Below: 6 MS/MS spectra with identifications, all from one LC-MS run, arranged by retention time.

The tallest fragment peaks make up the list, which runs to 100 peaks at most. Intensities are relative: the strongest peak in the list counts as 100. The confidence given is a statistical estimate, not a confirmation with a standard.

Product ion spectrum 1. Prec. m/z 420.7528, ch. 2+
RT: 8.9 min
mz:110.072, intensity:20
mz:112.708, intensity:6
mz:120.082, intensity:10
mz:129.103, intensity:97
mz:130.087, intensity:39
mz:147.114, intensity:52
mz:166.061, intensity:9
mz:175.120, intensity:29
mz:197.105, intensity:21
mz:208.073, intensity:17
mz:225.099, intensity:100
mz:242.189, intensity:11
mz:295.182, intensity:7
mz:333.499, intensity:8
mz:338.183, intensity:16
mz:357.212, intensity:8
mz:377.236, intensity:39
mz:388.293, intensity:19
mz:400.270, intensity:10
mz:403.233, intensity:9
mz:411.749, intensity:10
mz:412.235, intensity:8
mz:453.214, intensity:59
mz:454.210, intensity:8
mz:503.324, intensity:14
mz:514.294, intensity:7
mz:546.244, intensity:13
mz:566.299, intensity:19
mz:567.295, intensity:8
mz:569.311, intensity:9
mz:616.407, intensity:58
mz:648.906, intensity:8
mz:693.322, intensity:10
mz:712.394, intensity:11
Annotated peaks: imm H 110.072, y1-H2O 129.103, y1-NH3 130.087, y1 147.114, a2 197.105, b2 225.099, internal-LK 242.189, b3 338.183, internal-DLK 357.212, y6^2 377.236, y3 388.293, precursor-H2O^2 411.749, precursor-NH3^2 412.235, b4 453.214, y4 503.324, b5 566.299, y5 616.407
Best hit: SHLDLKK (confidence 0.99)
Molecular formula: C37H65N11O11

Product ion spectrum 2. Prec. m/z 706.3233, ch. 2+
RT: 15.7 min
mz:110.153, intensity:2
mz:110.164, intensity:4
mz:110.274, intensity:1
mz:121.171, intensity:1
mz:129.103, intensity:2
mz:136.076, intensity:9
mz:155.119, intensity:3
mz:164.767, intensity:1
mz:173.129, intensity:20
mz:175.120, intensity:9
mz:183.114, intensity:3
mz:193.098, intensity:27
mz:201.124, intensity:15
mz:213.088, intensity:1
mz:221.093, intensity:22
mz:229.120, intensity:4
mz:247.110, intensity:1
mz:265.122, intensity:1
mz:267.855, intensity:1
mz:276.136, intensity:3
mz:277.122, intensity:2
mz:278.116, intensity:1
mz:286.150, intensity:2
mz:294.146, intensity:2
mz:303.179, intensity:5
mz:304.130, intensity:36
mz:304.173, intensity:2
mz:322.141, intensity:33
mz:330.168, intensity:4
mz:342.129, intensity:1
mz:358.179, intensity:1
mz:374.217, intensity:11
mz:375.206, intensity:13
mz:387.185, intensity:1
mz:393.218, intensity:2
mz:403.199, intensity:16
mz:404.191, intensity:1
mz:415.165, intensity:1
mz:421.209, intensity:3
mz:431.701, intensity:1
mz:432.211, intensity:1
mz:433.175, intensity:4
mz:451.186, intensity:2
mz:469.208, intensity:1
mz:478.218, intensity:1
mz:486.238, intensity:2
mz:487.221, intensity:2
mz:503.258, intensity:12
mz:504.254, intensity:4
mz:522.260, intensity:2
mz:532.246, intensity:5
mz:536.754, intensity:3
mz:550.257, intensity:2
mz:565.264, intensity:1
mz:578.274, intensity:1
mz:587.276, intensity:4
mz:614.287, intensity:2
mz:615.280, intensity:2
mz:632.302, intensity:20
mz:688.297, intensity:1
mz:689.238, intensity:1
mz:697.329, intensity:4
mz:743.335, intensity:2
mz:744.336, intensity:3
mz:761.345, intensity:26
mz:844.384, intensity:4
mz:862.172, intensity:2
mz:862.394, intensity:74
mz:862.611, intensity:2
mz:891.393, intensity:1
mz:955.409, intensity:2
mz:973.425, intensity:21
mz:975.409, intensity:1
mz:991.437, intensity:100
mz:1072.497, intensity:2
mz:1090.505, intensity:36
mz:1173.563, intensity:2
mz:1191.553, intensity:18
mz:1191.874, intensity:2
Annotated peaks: imm Y 136.076, internal-TV-CO 173.129, y1 175.120, internal-TV-H2O 183.114, a2 193.098, internal-TV 201.124, b2 221.093, internal-VE 229.120, internal-YT-H2O 247.110, internal-YT 265.122, y2-NH3 286.150, a3 294.146, y2 303.179, b3-H2O 304.130, b3 322.141, internal-TVE 330.168, y3 374.217, a4 393.218, b4-H2O 403.199, b4 421.209, y7^2 431.701, y4-NH3 486.238, y8-H2O^2 487.221, y4 503.258, a5 522.260, b5-H2O 532.246, y9-H2O^2 536.754, b5 550.257, y10-H2O^2 587.276, y5-H2O 614.287, y5-NH3 615.280, y5 632.302, y6-H2O 743.335, y6 761.345, y7-H2O 844.384, y7 862.394, y8-H2O 973.425, y8 991.437, y9-H2O 1072.497, y9 1090.505, y10 1191.553
Best hit: GYTVETEEEAQR (confidence 0.99)
Molecular formula: C58H90N16O25

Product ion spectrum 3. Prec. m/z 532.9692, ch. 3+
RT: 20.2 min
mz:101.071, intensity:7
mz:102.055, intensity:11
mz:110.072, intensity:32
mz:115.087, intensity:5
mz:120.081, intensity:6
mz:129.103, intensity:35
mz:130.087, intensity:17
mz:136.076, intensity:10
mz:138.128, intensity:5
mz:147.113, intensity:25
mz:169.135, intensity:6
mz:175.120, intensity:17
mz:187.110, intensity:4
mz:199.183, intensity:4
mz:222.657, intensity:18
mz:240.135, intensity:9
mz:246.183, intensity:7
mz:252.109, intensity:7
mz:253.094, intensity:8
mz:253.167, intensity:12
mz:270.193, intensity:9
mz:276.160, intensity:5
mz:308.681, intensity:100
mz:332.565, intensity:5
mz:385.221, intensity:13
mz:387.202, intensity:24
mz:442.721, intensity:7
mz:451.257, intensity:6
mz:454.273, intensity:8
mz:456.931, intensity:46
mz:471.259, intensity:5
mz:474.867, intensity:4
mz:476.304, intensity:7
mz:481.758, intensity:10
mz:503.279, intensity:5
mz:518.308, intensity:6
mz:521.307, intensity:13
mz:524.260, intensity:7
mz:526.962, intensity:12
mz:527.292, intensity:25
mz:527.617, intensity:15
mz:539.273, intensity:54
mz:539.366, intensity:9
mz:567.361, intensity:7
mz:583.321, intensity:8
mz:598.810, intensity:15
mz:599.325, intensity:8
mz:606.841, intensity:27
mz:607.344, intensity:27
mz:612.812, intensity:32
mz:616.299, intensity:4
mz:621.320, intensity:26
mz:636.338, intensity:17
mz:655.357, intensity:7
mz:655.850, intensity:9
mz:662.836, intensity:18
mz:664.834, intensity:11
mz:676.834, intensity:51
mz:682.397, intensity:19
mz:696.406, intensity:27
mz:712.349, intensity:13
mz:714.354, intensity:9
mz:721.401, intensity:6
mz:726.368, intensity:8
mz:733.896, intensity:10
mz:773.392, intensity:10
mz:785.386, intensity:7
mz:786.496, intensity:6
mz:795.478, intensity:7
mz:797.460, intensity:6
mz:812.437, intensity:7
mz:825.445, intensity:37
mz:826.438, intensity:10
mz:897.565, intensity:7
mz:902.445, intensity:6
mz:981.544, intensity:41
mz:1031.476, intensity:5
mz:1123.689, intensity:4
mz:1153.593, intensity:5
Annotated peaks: y1 175.120, y3^2 222.657, y2-H2O 270.193, y5^2 308.681, b3 385.221, y12^3 456.931, precursor-H2O^3 526.962, precursor-NH3^3 527.292, b5 583.321, y5-NH3 599.325, y11^2 606.841, y11^2 M+1 607.344, b12^2 655.357, b6 682.397, y6-NH3 714.354, y13-NH3^2 733.896, y7-NH3 785.386, b7 795.478, b9 981.544, b11 1153.593
Best hit: LDRPTVLADGDRLR (confidence 0.99)
Molecular formula: C67H117N23O22

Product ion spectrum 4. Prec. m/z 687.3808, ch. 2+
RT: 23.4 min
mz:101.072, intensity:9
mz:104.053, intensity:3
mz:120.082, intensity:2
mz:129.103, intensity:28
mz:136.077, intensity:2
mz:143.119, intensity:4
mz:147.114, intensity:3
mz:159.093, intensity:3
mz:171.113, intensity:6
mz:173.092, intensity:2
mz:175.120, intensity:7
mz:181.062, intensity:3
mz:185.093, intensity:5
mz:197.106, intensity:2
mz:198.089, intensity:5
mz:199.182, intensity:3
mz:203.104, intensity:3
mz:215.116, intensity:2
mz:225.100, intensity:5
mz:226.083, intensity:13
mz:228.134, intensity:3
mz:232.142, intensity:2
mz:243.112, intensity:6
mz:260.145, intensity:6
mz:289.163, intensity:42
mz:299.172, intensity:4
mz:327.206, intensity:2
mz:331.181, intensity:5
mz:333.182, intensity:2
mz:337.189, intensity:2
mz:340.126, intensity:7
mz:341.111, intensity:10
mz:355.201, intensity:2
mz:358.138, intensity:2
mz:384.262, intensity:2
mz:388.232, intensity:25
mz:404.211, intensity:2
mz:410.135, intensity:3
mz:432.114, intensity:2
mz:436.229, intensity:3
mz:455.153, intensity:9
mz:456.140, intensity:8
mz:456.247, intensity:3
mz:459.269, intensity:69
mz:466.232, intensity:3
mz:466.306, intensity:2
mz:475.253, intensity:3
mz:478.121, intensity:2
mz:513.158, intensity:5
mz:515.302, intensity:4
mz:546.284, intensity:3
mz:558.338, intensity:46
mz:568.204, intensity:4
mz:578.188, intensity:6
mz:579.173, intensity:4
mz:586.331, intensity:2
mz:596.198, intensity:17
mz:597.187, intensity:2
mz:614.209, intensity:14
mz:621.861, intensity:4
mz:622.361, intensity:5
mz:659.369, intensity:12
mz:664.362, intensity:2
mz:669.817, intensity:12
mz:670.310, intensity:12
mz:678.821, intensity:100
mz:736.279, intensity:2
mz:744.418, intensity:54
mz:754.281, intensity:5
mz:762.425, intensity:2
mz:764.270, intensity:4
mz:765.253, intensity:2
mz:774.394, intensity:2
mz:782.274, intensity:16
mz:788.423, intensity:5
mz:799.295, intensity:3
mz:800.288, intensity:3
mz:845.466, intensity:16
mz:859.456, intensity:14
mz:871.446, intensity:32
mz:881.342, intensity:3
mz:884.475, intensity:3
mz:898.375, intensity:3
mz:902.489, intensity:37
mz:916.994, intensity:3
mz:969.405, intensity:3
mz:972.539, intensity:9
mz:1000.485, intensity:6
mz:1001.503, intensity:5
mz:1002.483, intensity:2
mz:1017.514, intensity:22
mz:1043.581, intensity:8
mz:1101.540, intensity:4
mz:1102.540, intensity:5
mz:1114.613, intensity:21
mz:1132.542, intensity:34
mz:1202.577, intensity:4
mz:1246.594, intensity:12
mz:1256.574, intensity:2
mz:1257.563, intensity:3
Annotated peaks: imm M 104.053, y1-H2O 129.103, y1 147.114, b2-NH3 243.112, b2 260.145, b3 331.181, y3 333.182, y4 404.211, y5 475.253, b5 515.302, y6 546.284, b6 586.331, y13^2 621.861, y13^2 M+1 622.361, y7 659.369, y8 788.423, y9 859.456, y10 972.539, y11 1043.581, y12 1114.613
Best hit: MKAALAEIAAAGEK (confidence 0.90)
Molecular formula: C59H104N16O19S

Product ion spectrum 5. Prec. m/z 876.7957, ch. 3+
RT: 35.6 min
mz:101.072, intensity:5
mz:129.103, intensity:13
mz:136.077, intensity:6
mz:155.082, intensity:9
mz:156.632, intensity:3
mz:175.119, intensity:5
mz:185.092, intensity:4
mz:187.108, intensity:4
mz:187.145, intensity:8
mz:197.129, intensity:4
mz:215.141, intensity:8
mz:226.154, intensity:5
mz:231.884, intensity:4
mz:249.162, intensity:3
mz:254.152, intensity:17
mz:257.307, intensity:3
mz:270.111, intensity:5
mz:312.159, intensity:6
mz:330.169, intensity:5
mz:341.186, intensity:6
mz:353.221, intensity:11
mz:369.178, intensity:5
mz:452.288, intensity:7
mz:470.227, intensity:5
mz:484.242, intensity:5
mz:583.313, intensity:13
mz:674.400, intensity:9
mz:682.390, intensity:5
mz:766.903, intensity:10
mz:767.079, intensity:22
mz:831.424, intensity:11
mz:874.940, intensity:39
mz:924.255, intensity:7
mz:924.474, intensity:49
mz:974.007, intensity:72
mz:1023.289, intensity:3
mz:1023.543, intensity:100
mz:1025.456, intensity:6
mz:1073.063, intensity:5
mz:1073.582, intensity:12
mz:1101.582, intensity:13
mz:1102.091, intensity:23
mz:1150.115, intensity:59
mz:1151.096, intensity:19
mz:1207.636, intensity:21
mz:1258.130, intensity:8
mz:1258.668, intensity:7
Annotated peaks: internal-PG 155.082, y1 175.119, internal-VS 187.108, a2 187.145, b2-H2O 197.129, b2 215.141, internal-PGV 254.152, internal-DPG 270.111, b3-H2O 312.159, b3 330.169, internal-PGVV 353.221, internal-DPGV 369.178, internal-PGVVV 452.288, b5 484.242, b6 583.313, y6 674.400, b7 682.390, y14^2 766.903, y22^3 767.079, y15^2 831.424, y16^2 874.940, y17^2 924.474, y18^2 974.007, y19^2 1023.543, y20^2 1073.063, y21^2 1101.582, y21^2 M+1 1102.091, y22^2 1150.115, y23^2 1207.636
Best hit: ITDPGVVVVSESGINSREDMLALAR (confidence 0.99)
Molecular formula: C111H190N32O39S

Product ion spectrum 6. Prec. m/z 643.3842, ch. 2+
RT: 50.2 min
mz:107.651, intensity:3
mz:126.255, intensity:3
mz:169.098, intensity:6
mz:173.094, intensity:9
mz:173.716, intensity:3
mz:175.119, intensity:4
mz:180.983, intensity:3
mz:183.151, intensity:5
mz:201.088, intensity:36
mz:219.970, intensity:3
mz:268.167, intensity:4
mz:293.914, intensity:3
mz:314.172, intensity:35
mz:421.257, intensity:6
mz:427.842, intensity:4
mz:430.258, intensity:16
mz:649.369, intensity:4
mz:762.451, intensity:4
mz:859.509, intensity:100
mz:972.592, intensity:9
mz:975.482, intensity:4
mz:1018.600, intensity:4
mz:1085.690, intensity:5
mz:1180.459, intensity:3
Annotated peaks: a2 173.094, y1 175.119, b2 201.088, b3 314.172, y3 421.257, y7^2 430.258, y5 649.369, y6 762.451, y7 859.509, y8 972.592
Best hit: AELLPLIDVFR (confidence 0.99)
Molecular formula: C61H100N14O16

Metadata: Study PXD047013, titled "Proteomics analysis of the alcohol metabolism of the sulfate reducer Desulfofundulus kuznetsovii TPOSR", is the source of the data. Sample from Desulfofundulus sp. TPOSR. Recorded for this sample: strain: TPOSR (DSM 110707); genome: GCF_011393055.1; material: cells; treatment: lactate (20 mM) as electron donor; time: mid-exponential phase. Digest: trypsin. MS/MS on Orbitrap Exploris 480, fragmentation by HCD.